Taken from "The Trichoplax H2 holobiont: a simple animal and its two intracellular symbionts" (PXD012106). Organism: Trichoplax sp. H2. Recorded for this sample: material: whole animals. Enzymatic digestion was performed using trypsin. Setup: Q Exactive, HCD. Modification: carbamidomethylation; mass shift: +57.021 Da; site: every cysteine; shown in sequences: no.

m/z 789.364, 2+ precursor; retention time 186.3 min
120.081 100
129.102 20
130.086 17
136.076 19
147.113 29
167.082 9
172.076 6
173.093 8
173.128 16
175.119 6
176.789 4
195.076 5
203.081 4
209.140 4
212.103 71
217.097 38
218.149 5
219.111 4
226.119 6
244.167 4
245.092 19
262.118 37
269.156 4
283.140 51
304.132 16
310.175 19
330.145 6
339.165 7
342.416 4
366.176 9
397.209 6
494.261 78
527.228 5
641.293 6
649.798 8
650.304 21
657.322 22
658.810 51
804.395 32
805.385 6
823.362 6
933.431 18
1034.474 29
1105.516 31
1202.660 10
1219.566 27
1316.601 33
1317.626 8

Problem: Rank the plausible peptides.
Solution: FNPNATEFYPSYK (99%)

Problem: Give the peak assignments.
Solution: 120.081 = imm F, 129.102 = y1-H2O, 130.086 = y1-NH3, 136.076 = imm Y, 147.113 = y1, 173.093 = int(AT), 212.103 = int(NP), 245.092 = b2-NH3, 262.118 = b2, 283.140 = int(PNA), 310.175 = y2, 397.209 = y3, 494.261 = y4, 527.228 = b5-NH3, 649.798 = y11-H2O²⁺, 650.304 = y11-NH3²⁺, 657.322 = y5, 658.810 = y11²⁺, 804.395 = y6, 933.431 = y7, 1034.474 = y8, 1105.516 = y9, 1219.566 = y10, 1316.601 = y11

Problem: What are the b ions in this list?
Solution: b2.